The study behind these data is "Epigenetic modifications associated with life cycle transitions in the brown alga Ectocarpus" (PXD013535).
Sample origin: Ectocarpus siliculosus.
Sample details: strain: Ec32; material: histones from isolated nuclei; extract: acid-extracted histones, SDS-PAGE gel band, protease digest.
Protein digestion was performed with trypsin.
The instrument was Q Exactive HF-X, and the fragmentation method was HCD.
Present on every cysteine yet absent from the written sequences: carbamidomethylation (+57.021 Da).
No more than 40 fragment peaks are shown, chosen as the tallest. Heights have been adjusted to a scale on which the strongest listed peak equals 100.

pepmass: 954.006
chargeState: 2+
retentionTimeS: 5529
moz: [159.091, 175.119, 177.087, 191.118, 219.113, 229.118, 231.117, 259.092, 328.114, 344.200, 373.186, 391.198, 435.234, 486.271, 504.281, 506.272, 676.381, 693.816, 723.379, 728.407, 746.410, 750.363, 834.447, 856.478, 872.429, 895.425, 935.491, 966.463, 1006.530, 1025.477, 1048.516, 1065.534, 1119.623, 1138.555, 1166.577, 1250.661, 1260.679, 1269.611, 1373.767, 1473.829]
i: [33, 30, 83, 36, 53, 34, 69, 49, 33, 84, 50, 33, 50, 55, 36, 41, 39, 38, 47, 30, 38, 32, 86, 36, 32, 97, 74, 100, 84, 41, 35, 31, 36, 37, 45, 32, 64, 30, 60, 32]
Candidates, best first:
1) AFATLLELGTKDLVEESA, 0.90
PTMs: none
Calculated mass: 1905.9935 Da
Intensity explained: 30%
Bonds covered: 8 of 17
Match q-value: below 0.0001
Protein match: Cytochrome c peroxidase, mitochondrial (Esi_0009_0009, D8LTK5)
Organism: Ectocarpus siliculosus
Precursor neutral mass: 1905.997 Da
Residues whose order the peaks leave open: A1-F2, A3-T4, L6-E7, G9-D12, V14-E16, S17-A18
Peak assignments:
| m/z | ion |
|---|---|
| 177.087 | y2 |
| 191.118 | a2 |
| 219.113 | b2 |
| 373.186 | b4-H2O |
| 391.198 | b4 |
| 486.271 | b5-H2O |
| 504.281 | b5 |
| 746.410 | b7 |
| 872.429 | y8-H2O |
| 1048.516 | y10 |
| 1260.679 | b12 |
| 1373.767 | b13 |